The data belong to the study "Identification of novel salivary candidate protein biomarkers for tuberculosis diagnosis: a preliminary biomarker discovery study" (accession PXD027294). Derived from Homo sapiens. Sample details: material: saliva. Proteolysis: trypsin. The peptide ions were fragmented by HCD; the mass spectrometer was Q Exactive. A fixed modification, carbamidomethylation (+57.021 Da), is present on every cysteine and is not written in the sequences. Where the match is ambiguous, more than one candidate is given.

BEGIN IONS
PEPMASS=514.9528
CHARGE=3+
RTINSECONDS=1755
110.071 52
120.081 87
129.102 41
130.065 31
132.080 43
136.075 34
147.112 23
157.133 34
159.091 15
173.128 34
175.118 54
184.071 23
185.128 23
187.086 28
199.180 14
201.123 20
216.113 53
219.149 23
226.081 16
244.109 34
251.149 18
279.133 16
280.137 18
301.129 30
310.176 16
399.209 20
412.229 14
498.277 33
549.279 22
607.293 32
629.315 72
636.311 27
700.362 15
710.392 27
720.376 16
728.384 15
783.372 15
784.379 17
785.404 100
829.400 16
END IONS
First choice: LHNNQLLAGGLHAGK, 0.85
Chemical formula: C67H111N23O19 | Monoisotopic mass: 1541.8427 Da | Intensity explained: 18% | Observed mass: 1541.837 Da | Order not fixed by the main ion series: L1-H2, N3-Q5, A8-L11, H12-G14
Peak annotations: 147.11 y1, 412.23 y4, 710.39 y8, 251.15 b2, 607.29 b5, 720.38 b6, 129.10 y1-H2O, 110.07 imm. H